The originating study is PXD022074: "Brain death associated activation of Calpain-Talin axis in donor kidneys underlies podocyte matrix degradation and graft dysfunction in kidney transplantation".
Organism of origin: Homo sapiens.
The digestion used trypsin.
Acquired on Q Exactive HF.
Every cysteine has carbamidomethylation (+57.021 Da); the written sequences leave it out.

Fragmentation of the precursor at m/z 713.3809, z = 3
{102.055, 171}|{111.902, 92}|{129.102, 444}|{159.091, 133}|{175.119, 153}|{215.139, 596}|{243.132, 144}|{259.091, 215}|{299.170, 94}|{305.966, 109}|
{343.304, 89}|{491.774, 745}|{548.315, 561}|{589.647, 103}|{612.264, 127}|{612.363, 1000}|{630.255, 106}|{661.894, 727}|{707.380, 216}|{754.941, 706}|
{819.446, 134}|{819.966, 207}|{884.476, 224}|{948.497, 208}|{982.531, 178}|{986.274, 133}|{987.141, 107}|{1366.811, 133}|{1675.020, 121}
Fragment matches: {"a1": 102.055, "immonium W": 159.091, "y1": 175.119, "a2": 215.139, "b2": 243.132, "int. EE": 259.091, "y9++": 491.774, "y10++": 548.315, "y11++": 612.363, "b5": 630.255, "y12++": 661.894, "parent-H2O+++": 707.380, "y13++": 754.941, "y14++": 819.446, "y16++": 948.497, "y9": 982.531}
Putative IDs:
- ELEEEWVKLPTSAPRPTR	probable, 90%
Elemental formula: C95H152N26O30
Mass error: +1.9 ppm
Matched intensity: 75%
Protein: Cytoskeleton-associated protein 5 (CKAP5, Q14008)
Organism: Homo sapiens
Measured neutral mass: 2137.121 Da
Stretches of unproven order: E1-L2, P10-T17